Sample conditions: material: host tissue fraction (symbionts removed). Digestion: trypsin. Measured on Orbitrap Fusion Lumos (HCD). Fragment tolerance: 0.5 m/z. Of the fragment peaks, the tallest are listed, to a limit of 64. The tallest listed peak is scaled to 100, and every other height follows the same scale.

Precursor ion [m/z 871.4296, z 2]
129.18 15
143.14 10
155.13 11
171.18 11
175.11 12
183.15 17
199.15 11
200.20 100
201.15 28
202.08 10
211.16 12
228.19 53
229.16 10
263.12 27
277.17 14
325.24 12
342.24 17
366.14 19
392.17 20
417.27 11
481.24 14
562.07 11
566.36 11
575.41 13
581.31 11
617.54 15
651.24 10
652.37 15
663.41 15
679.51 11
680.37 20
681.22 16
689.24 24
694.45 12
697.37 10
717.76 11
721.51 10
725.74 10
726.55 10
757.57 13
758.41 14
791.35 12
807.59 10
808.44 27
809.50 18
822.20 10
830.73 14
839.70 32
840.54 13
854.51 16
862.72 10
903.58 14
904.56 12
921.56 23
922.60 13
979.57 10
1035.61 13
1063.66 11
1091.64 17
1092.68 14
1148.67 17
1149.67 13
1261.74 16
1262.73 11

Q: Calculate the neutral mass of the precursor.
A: 1740.845 Da, the result of (m/z minus 1.00728) times 2.

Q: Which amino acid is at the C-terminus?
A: Alanine, symbol A.

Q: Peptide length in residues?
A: Number of residues: 17.

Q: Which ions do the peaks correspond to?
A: y3 = 366.14, y4 = 481.24, y6 = 651.24, b2 = 228.19, b3 = 342.24, b7 = 680.37, b8 = 808.44, b9 = 921.56, b11 = 1091.64, b12 = 1148.67, b13 = 1261.74, b2-NH3 = 211.16, b3-NH3 = 325.24, b7-NH3 = 663.41, b8-NH3 = 791.35, b9-H2O = 903.58, a2 = 200.20, a7 = 652.37, a11 = 1063.66, p-H2O(2+) = 862.72, b8 iso1 = 809.50, b9 iso1 = 922.60, b11 iso1 = 1092.68, b12 iso1 = 1149.67, b13 iso1 = 1262.73

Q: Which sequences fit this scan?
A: NLNSGGHKLGLGIDM[+15.9949]EA
Conf.: 99%

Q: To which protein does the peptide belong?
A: Voltage-dependent anion-selective channel protein 2 (A0A913WQV4), residues 268 to 284.